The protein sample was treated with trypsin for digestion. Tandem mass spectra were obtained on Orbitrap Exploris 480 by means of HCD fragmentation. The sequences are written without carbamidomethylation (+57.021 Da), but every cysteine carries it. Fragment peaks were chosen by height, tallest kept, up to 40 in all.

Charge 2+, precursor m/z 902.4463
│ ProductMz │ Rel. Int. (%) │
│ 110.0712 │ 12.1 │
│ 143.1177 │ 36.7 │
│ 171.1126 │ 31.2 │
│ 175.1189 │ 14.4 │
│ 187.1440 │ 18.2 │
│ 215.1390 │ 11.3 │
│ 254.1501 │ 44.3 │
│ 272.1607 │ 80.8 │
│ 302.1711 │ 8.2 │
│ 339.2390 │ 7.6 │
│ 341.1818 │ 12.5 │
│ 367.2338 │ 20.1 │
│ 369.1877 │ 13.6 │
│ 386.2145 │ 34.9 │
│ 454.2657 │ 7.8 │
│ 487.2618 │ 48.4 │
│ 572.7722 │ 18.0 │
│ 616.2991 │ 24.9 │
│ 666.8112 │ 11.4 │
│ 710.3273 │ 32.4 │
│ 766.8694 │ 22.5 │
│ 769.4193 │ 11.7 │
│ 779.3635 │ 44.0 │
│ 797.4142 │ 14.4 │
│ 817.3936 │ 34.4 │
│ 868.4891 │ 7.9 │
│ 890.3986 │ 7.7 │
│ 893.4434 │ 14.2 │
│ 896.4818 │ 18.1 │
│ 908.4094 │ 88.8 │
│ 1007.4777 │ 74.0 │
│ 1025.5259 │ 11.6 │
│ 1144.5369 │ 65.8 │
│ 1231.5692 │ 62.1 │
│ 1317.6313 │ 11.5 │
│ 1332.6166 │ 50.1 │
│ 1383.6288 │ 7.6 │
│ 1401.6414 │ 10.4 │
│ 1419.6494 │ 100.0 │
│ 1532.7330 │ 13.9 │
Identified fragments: {"H immonium": 110.0712, "a2": 143.1177, "b2": 171.1126, "y1": 175.1189, "int(IT-CO)": 187.1440, "int(IT)": 215.1390, "b3-H2O": 254.1501, "b3": 272.1607, "int(TIS)": 302.1711, "b4-H2O": 367.2338, "y3-NH3": 369.1877, "y3": 386.2145, "b5-H2O": 454.2657, "y4": 487.2618, "y9²⁺": 572.7722, "y5": 616.2991, "y11²⁺": 666.8112, "y12²⁺": 710.3273, "y13²⁺": 766.8694, "a8": 769.4193, "y6": 779.3635, "b8": 797.4142, "y14²⁺": 817.3936, "a9": 868.4891, "y7-H2O": 890.3986, "parent-H2O²⁺": 893.4434, "b9": 896.4818, "y7": 908.4094, "y8": 1007.4777, "b10": 1025.5259, "y9": 1144.5369, "y10": 1231.5692, "b12": 1317.6313, "y11": 1332.6166, "y12-H2O": 1401.6414, "y12": 1419.6494, "y13": 1532.7330}
ID: GITISTSHVEYETPNR
Probability: 99%
Calculated monoisotopic mass: 1802.8799 Da | Observed mass: 1802.878 Da | Order not shown by the fragments: G1-I2, P14-N15